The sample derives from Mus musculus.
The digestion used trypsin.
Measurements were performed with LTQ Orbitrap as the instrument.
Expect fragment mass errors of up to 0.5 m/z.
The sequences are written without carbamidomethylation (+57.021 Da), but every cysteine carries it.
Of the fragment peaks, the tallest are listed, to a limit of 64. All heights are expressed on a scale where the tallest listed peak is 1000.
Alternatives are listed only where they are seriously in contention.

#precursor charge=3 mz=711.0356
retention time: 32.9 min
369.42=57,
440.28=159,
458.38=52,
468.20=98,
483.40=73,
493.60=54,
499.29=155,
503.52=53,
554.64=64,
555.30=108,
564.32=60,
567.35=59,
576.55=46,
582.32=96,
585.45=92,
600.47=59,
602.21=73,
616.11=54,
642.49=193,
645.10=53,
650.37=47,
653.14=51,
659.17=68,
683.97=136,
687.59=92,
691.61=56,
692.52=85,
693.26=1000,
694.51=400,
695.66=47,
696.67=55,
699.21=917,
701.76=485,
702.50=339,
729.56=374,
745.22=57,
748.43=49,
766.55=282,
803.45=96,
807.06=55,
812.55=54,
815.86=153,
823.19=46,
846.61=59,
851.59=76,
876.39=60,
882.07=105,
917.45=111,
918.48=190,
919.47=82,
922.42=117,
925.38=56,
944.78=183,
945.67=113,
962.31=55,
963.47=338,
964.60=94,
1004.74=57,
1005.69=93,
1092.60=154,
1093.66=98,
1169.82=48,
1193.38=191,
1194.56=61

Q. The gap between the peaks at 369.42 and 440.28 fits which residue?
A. Difference 70.86, in line with alanine (A) (residue mass 71.04).

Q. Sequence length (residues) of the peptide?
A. The peptide has 20 residues.

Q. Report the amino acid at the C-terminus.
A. That is arginine (R).

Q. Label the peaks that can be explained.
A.
369.42  y3 +STR[+6.0201]
440.28  y4 +A
555.30  y5 +D
642.49  y6 +S
729.56  y7 +S
1169.82  y11
585.45  y11 2+
766.55  y14 2+ +LDK[+6.0201]
815.86  y15 2+ +V
851.59  y16 2+ +A
600.47  b6
701.76  b13 2+
846.61  b16 2+ +SSD
882.07  b17 2+ +A
483.40  b5-H2O
582.32  b6-H2O

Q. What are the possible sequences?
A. EATQAVLDK[+6.0201]PETLSSDASTR[+6.0201]
How sure: very strong
Other possibilities: none found